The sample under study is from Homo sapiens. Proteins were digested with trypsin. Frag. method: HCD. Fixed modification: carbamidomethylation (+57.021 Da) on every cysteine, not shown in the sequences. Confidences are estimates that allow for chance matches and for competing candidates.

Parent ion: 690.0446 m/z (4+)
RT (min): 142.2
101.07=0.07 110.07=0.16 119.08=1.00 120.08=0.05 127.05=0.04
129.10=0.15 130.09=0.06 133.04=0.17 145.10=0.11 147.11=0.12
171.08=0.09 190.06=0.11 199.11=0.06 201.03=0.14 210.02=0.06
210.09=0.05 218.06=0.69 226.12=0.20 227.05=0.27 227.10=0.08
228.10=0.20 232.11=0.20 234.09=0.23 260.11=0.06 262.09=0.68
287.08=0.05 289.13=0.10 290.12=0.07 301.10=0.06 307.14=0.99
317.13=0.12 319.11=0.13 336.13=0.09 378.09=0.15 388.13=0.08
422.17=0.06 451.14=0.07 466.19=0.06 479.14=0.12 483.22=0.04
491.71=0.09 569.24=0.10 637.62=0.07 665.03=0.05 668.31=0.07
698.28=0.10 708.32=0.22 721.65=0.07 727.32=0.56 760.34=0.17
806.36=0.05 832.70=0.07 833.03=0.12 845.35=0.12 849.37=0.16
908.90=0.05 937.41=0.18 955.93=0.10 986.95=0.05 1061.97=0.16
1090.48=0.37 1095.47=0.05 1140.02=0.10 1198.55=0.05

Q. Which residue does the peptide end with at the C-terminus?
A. Lysine, written K.

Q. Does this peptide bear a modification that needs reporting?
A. No reportable modification.

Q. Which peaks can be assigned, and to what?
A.
147.11 y1 +K
307.14 y2 +C
422.17 y3 +D
569.24 y4 +F
698.28 y5 +E
845.35 y6 +F
491.71 y7^2+ +H
849.37 y13^2+
955.93 y15^2+ +NV
637.62 y15^3+
1061.97 y17^2+ +PD
708.32 y17^3+
1090.48 y18^2+ +G
727.32 y18^3+
1140.02 y19^2+ +V
760.34 y19^3+
832.70 y21^3+ +GC
262.09 b2 +TC
319.11 b3 +G
479.14 b4 +C
129.10 y1-H2O
130.09 y1-NH3
289.13 y2-H2O
290.12 y2-NH3
301.10 b3-H2O
234.09 a2
451.14 a4
190.06 int(CG-CO)
218.06 int(CG)
232.11 int(CV-CO)
260.11 int(CV)
317.13 int(GCV)
378.09 int(CGC)
110.07 immonium H
120.08 immonium F
133.04 immonium C(cam)
833.03 y21^3+ iso1

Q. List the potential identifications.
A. TCGCVGPDNVPREFGEHFEFDCK (0.99)

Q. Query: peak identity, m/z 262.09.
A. Assignment for m/z 262.09: b2, i.e. the first 2 residues (TC), charge 1+.